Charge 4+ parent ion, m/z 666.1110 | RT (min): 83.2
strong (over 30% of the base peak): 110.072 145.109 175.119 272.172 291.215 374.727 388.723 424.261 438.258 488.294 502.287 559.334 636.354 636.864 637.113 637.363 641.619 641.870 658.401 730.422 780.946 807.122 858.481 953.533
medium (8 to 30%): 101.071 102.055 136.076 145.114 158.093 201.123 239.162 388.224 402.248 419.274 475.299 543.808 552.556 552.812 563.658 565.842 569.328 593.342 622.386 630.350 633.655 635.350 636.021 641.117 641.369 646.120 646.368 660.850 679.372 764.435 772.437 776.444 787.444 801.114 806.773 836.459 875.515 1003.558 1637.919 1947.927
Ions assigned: {"291.215": "y1 +K(itraq4)", "419.274": "y2 +Q", "776.444": "b4", "388.723": "b4²⁺", "875.515": "b5 +V", "438.258": "b5²⁺", "1003.558": "b6 +Q", "502.287": "b6²⁺", "552.812": "b7²⁺ +T", "660.850": "b9²⁺ +SE", "569.328": "b11³⁺ +LK(itraq4)", "953.533": "b13²⁺ +AE", "636.021": "b13³⁺", "402.248": "y2-NH3", "488.294": "y3-H3PO4", "559.334": "y4-H3PO4", "658.401": "y5-H3PO4", "787.444": "y6-H3PO4", "565.842": "y8-H3PO4²⁺", "622.386": "y9-H3PO4²⁺", "730.422": "y11-H3PO4²⁺", "780.946": "y12-H3PO4²⁺", "858.481": "b5-NH3", "543.808": "b7-H2O²⁺", "641.619": "p-H3PO4⁴⁺", "101.071": "immonium Q", "102.055": "immonium E", "145.109": "whole tag", "641.870": "p-H3PO4⁴⁺ iso1"}
Putative IDs:
  (itraq4)-ETK(itraq4)EVQTSELK(itraq4)AEVAS(ph)QK(itraq4): 0.99
Monoisotopic mass: 2660.4121 Da; Mass error: +1.0 ppm; Share of listed intensity explained: 60%; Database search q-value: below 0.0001; Organism: Mus musculus; Precursor neutral mass: 2660.415 Da

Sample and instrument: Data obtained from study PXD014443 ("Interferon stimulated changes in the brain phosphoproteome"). Species: Mus musculus. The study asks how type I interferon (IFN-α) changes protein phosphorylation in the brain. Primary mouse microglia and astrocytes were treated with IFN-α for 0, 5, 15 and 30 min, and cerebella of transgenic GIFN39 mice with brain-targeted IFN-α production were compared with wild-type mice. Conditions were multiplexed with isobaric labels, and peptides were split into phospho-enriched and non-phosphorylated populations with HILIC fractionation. Experimental condition: material: primary astrocytes; extract: singly phosphorylated peptides; fraction: 2. Protease used: trypsin. Source instrument: Q Exactive.